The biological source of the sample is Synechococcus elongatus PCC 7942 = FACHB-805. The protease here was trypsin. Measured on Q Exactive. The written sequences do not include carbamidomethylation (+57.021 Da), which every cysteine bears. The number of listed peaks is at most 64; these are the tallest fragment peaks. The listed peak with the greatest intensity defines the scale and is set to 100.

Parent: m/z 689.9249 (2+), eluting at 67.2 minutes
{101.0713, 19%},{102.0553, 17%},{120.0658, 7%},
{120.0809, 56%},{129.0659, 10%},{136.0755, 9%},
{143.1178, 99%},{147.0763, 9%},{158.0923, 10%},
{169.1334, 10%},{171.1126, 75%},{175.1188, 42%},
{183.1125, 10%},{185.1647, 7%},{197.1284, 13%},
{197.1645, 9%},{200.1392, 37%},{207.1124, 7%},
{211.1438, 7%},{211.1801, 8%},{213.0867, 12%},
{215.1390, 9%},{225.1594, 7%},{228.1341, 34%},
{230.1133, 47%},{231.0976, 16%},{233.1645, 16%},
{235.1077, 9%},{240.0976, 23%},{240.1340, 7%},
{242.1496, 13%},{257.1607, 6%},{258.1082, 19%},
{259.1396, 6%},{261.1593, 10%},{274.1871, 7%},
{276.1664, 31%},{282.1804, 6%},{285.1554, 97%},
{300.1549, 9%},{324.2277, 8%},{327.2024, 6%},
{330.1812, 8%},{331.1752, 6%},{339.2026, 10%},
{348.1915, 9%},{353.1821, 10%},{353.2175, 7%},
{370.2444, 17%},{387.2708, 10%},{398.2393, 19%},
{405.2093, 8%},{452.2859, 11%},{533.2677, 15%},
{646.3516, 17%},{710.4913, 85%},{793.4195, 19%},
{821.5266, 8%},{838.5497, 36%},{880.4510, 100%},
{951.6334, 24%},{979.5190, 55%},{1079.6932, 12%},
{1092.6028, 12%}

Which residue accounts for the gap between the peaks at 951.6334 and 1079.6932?
Observed 128.0598, residue mass 128.0586, matched to glutamine (Q).

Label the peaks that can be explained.
  175.1188 y1
  274.1871 y2
  387.2708 y3
  710.4913 y6
  838.5497 y7
  951.6334 y8
  1079.6932 y9
  171.1126 b2
  300.1549 b3
  158.0923 y1-17
  257.1607 y2-17
  370.2444 y3-17
  821.5266 y7-17
  143.1178 a2
  324.2277 int PLL
  339.2026 int LQP
  452.2859 int LQPL
  101.0713 imm(Q)
  102.0553 imm(E)

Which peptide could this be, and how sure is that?
* GLEQLQPLLLVR, 99%

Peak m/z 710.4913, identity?
It is y6 at m/z 710.4913: the last 6 residues (PLLLVR), charge 1+.

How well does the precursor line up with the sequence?
theoretical_mz=689.9245; error=+0.6 ppm.